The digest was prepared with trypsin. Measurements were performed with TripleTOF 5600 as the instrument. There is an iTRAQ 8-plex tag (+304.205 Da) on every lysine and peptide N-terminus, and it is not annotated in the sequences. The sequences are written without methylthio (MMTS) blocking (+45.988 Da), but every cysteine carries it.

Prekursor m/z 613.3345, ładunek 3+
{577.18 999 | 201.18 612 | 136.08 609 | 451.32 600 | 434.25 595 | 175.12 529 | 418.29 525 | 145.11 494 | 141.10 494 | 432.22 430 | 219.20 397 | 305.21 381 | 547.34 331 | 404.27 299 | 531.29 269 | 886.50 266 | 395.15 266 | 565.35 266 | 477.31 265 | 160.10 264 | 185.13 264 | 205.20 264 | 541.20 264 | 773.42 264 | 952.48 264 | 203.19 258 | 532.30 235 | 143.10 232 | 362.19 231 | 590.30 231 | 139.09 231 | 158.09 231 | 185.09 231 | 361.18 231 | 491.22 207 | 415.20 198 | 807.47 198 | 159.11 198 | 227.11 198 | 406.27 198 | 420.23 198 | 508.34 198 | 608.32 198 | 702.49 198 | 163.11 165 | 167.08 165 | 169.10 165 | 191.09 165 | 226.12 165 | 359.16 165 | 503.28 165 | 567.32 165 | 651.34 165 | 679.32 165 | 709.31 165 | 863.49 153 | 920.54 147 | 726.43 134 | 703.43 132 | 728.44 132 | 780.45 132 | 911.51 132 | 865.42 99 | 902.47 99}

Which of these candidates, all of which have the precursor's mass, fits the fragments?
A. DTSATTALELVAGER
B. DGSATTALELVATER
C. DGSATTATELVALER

DTSATTALELVAGER, candidate A.

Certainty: near certain, 99%
Interpreted peaks: y1 = 175.12, y4 = 432.22, intact tag = 305.21, y5 = 531.29, y8 = 886.50, y7 = 773.42, b7 = 952.48, b3-H2O = 590.30, y1-NH3 = 158.09, y3 = 361.18, y4-NH3 = 415.20, b1 = 420.23, b3 = 608.32, b2-H2O = 503.28